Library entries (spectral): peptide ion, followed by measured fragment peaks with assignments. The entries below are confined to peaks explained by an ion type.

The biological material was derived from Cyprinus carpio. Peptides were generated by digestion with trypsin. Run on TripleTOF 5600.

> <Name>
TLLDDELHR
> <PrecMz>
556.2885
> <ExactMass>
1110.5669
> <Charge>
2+
110.071(21) imm. H
187.145(21) a2
443.246(13) b4
554.296(10) y4
669.320(38) y5
784.355(45) y6
897.448(100) y7
//
Reliability: strong

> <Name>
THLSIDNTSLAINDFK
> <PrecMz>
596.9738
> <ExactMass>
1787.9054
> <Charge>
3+
120.080(29) imm. F
147.111(18) y1
239.113(58) b2
294.181(29) y2
334.182(29) b3-H2O
454.256(17) y8^2
523.259(45) y4
636.334(68) y5
707.378(100) y6
781.371(35) b7
820.459(29) y7
907.488(49) y8
//
Reliability: very strong